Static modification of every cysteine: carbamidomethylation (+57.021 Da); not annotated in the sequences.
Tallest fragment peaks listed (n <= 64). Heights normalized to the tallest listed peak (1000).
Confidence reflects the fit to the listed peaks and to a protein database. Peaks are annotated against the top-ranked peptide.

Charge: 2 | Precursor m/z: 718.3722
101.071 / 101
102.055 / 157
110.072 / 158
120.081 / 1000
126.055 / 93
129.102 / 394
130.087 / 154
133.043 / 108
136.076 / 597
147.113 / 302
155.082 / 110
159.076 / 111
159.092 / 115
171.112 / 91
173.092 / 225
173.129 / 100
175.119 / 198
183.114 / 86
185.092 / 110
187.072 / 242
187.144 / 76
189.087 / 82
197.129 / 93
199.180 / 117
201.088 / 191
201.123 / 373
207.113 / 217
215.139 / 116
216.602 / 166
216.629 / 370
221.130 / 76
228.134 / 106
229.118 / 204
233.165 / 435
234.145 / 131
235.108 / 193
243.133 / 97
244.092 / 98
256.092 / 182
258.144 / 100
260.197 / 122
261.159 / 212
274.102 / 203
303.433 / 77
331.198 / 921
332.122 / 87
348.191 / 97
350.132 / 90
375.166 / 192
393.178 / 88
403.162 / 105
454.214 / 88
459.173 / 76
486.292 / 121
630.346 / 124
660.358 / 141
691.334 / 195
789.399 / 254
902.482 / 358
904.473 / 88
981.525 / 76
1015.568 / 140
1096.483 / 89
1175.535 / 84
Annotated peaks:
y1 +K	147.113
y2 +S	234.145
y3 +P	331.198
y6 +N(deam)TL	660.358
y7 +E	789.399
y8 +L	902.482
y9 +L	1015.568
b2 +AD	187.072
b3 +S	274.102
y1-18	129.102
y1-17	130.087
b3-18	256.092
b4-18	403.162
a2	159.076
int(SFL)	348.191
immonium E	102.055
immonium F	120.081
First choice: ADSFLLEN(deam)TLPSK (confidence 0.95)
Modified residues: deamidation on N8
Precursor error: +3.9 ppm
Explained intensity: 41%
Bond coverage: 9 of 12

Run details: The study covers Homo sapiens and Mus musculus. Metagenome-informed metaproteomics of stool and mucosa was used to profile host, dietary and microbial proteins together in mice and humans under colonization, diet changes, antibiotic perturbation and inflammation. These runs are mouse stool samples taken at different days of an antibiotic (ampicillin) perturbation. Protein digestion was performed with trypsin. Fragmentation was carried out by HCD.